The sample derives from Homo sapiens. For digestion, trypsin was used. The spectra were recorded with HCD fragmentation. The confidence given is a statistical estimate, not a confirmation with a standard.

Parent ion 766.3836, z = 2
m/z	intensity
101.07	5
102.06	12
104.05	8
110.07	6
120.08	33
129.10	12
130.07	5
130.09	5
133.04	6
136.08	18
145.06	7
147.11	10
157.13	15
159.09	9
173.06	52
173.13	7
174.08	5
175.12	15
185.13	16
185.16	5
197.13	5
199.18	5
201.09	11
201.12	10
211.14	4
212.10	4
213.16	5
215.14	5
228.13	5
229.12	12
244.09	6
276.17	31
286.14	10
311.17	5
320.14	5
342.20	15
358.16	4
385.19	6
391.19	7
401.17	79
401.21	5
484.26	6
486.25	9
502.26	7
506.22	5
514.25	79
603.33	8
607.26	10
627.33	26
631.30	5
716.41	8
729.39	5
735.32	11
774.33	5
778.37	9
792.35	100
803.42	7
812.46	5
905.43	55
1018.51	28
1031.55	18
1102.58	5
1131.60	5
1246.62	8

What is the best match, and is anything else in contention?
(+43.01)-EIDLLLGQTDDTR - 0.99

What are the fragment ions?
101.07: imm Q
102.06: imm E
145.06: a1
173.06: b1
175.12: y1
201.12: internal-ID-28
229.12: internal-ID
276.17: y2
286.14: b2
342.20: internal-IDL
391.19: y3
401.17: b3
486.25: a4
506.22: y4
514.25: b4
607.26: y5
627.33: b5
735.32: y6
774.33: y7-18
792.35: y7
905.43: y8
1018.51: y9
1131.60: y10
1246.62: y11

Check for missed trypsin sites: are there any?
There are none.

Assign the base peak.
m/z 792.35 = y7; the last 7 residues (GQTDDTR), charge 1+.